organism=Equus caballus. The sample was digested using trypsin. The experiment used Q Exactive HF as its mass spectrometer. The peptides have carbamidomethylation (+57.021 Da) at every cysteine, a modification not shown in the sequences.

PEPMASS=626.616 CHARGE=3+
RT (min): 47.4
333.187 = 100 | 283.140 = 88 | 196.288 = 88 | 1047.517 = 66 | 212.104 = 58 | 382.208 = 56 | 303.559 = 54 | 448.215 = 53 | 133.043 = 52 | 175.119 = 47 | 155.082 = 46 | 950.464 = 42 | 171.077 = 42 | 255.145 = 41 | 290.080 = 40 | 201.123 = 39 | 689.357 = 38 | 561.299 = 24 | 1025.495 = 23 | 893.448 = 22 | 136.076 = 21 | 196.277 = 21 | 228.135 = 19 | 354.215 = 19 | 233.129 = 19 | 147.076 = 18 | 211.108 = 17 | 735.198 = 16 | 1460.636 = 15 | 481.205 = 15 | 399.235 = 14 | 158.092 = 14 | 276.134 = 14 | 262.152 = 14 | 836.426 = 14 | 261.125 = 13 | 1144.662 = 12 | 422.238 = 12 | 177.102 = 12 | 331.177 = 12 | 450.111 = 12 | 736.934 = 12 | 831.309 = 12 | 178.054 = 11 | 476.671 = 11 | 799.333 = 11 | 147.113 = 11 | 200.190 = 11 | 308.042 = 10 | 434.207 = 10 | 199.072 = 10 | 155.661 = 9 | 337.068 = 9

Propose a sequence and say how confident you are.
1. PGGAVCECPGGFQLDASR, probability 99%

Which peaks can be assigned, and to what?
| m/z | ion |
|---|---|
| 333.19 | y3 |
| 283.14 | b4 |
| 1047.52 | y10 |
| 212.10 | b3 |
| 382.21 | b5 |
| 448.22 | y4 |
| 133.04 | Imm-C(cam) |
| 175.12 | y1 |
| 155.08 | b2 |
| 950.46 | y9 |
| 255.15 | a4 |
| 290.08 | int CE |
| 689.36 | y6 |
| 561.30 | y5 |
| 893.45 | y8 |
| 228.14 | int GAV |
| 354.22 | a5 |
| 158.09 | y1-NH3 |
| 276.13 | int FQ |
| 262.15 | y2 |
| 836.43 | y7 |
| 450.11 | int CEC |
| 831.31 | b8 |

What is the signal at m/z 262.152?
m/z 262.152 represents y2, namely the last 2 residues (SR), charge 1+.

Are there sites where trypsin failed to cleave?
No.

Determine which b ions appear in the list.
b2, b3, b4, b5 and b8.